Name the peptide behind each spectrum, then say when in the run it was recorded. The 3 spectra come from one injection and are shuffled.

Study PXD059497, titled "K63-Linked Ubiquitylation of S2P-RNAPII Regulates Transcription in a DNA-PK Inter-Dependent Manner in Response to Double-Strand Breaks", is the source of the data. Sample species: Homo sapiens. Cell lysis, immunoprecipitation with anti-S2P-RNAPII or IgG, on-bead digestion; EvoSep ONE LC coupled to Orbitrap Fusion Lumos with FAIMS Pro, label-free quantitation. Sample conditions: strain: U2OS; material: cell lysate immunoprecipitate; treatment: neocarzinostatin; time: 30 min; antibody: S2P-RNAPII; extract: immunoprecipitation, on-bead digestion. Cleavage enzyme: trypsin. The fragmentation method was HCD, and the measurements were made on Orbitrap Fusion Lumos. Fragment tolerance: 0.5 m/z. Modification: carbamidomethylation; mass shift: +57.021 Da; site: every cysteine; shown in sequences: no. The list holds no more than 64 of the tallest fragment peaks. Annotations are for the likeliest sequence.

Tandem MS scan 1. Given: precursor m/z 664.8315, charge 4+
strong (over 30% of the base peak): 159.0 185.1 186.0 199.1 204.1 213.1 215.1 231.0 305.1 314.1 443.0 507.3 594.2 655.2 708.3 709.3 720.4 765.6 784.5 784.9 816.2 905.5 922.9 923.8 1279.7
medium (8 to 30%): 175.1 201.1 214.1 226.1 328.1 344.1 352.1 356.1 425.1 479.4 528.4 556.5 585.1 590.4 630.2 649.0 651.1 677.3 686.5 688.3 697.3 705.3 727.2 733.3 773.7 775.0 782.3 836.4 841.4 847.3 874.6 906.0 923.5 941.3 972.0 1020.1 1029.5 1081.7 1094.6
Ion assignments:
m/z 204.1: y2
m/z 305.1: y3
m/z 507.3: y5
m/z 594.2: y6
m/z 708.3: y7
m/z 836.4: y8
m/z 1279.7: y12
m/z 765.6: y14^2
m/z 816.2: y15^2
m/z 922.9: y17^2
m/z 972.0: y18^2
m/z 159.0: b2
m/z 784.9: b22^3
m/z 697.3: y13^2 or b7-NH3
Candidate: SAPDTELVNVTHLNTEVKNSSDTGK (0.99)
Elution time: 31.3 minutes

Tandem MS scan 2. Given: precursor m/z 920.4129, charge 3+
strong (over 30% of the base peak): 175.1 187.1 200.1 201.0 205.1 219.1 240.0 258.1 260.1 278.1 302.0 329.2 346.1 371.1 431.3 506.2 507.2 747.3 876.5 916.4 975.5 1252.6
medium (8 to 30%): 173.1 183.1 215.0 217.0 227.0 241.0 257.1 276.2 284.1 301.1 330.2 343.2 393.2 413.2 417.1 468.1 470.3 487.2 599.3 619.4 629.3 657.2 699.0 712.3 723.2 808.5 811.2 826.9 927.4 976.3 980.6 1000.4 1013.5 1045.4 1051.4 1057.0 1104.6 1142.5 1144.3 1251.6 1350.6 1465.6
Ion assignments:
m/z 278.1: y2
m/z 393.2: y3
m/z 506.2: y4
m/z 619.4: y5
m/z 747.3: y6
m/z 876.5: y7
m/z 975.5: y8
m/z 1104.6: y9
m/z 1251.6: y10
m/z 1350.6: y11
m/z 1465.6: y12
m/z 826.9: y14^2
m/z 1057.0: y18^2
m/z 1142.5: y20^2
m/z 811.2: y21^3
m/z 258.1: b3
m/z 329.2: b4
m/z 260.1: y2-H2O
m/z 240.0: b3-H2O
m/z 301.1: a4
Candidate: GAEAFGDSEEDGEDVFEVEKILDMK (0.99)
Elution time: 78.3 minutes

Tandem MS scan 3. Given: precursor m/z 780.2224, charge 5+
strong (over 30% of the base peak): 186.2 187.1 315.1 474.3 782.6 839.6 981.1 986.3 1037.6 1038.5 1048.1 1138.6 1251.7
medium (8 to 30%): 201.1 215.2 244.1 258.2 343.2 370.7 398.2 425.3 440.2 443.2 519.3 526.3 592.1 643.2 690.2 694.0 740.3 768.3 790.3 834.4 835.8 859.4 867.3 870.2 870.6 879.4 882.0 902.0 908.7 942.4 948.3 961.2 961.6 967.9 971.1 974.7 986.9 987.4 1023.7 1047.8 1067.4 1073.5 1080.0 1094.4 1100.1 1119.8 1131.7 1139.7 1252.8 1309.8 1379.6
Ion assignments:
m/z 474.3: y4
m/z 370.7: y6^2
m/z 1037.6: y9
m/z 519.3: y9^2
m/z 1138.6: y10
m/z 1251.7: y11
m/z 1119.8: y20^2
m/z 870.6: y23^3
m/z 1048.1: y28^3
m/z 186.2: b3
m/z 315.1: b4
m/z 443.2: b6
m/z 643.2: b8
m/z 425.3: b6-H2O
m/z 986.3: y26^3 or b20-H2O^2
m/z 1139.7: y10 M+1
m/z 1252.8: y11 M+1
Candidate: AGGEAGVTLGQPHLSRQDLTTLDVTKLTPLSHEVISR (0.99)
Elution time: 61.3 minutes